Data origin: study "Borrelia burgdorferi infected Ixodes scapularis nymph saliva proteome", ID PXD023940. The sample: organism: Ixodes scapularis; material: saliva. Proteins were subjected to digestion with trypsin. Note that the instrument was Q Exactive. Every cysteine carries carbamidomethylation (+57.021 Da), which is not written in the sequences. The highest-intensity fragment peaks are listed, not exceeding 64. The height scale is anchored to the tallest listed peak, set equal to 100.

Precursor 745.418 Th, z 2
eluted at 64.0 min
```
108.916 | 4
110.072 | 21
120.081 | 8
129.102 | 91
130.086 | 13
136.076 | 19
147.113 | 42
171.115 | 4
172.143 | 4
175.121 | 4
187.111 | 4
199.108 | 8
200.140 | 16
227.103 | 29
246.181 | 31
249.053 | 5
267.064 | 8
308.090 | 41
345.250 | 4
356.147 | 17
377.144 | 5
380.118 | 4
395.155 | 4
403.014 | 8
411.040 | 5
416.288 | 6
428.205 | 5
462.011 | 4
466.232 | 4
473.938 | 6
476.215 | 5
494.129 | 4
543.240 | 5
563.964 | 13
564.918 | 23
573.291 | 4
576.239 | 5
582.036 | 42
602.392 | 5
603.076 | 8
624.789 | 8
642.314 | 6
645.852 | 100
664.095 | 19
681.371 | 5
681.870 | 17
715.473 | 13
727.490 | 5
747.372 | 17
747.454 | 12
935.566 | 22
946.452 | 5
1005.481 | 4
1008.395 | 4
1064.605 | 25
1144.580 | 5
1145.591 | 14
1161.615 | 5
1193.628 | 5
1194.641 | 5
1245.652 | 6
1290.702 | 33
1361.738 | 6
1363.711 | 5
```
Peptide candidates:
* KAPEEGYLSVAVVK (prob. 0.99)
Modified residues: none; Molecular formula: C68H112N16O21; Intensity explained: 58%; Bond coverage: 10 of 13; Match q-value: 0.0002
Interpreted peaks: 645.85: y12++ | 129.10: y1-H2O | 147.11: y1 | 1290.70: y12 | 246.18: y2 | 227.10: int PE | 1064.61: y10 | 935.57: y9 | 136.08: Imm-Y | 356.15: int PEE | 200.14: b2 | 1145.59: b11 | 715.47: y7 | 130.09: y1-NH3 | 199.11: int PE-CO | 1361.74: y13 | 416.29: y4 | 681.37: y13++ | 602.39: y6 | 345.25: y3 | 573.29: b11++ | 172.14: a2 | 171.12: int VA